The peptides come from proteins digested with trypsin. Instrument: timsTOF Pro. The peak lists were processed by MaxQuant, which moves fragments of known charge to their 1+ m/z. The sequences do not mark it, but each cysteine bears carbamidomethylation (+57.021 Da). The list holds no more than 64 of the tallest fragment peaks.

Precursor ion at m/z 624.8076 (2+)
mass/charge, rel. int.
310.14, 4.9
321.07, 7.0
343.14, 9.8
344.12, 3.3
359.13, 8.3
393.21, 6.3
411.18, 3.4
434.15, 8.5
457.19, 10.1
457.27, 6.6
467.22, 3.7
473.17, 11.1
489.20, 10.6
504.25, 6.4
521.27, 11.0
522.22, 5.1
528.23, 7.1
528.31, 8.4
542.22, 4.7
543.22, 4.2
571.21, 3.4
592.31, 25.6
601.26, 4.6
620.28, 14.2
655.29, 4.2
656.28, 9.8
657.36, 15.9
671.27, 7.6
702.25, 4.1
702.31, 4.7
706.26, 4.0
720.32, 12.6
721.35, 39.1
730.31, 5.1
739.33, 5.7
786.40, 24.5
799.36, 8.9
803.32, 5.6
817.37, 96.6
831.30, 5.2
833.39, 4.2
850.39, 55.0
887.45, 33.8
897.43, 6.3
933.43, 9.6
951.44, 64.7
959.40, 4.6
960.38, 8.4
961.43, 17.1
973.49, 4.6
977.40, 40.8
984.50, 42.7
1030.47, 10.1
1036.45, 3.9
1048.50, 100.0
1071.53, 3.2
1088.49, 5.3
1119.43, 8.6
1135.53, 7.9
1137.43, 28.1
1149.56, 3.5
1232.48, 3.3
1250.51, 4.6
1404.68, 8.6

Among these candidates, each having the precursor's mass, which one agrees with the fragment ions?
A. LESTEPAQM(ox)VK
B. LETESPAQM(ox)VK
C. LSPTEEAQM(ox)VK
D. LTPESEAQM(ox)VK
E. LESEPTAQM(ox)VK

C fits best. Per candidate, the matched b and y ions number 4 for A, 4 for B, 8 for C, 5 for D and 4 for E.

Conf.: 99%
Interpreted peaks: y3 = 393.21 | PTEE internal = 457.19 | y4-CH4SO = 457.27 | y8-H2O 2+ = 467.22 | y4-NH3 = 504.25 | y4 = 521.27 | PTEEA internal = 528.23 | y5-CH4SO = 528.31 | y5 = 592.31 | PTEEAQ internal = 656.28 | y6-CH4SO = 657.36 | y6 = 721.35 | y7-CH4SO = 786.40 | y7 = 850.39 | y8-CH4SO = 887.45 | y8-H2O = 933.43 | y8 = 951.44 | y9-CH4SO = 984.50 | y9 = 1048.50 | y10-CH4SO = 1071.53 | y10 = 1135.53